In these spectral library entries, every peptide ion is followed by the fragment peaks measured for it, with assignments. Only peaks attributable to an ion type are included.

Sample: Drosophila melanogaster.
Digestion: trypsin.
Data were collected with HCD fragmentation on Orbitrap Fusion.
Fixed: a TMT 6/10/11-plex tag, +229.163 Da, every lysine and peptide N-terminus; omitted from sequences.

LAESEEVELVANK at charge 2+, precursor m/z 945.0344
230.17	100.00 <whole tag>
315.26	21.77 <a1>
343.25	34.08 <b1>
376.27	26.42 <y1>
386.30	4.98 <a2>
414.29	22.64 <b2>
473.29	3.48 <y2-NH3>
490.32	27.22 <y2>
515.34	7.93 <a3>
543.33	29.27 <b3>
561.35	43.58 <y3>
630.36	11.75 <b4>
660.42	18.98 <y4>
731.41	7.36 <a5>
759.41	19.25 <b5>
773.51	15.89 <y5>
860.45	8.60 <a6>
888.45	40.60 <b6>
902.55	14.09 <y6>
936.53	9.31 <prec-NH3++>
959.52	4.02 <a7>
987.52	21.41 <b7>
1001.62	8.23 <y7>
1088.57	3.74 <a8>
1116.56	39.26 <b8>
1130.66	4.96 <y8>
1229.64	20.92 <b9>
1230.65	21.29 <b9 isotope>
1328.71	11.43 <b10>
1329.71	13.44 <y10-NH3>
1346.73	4.96 <y10>
1347.74	5.70 <y10 isotope>
1399.75	3.64 <b11>
1400.75	4.11 <b11 isotope>
1546.81	3.48 <y12>
1547.82	6.17 <y12 isotope>
Certainty: 99%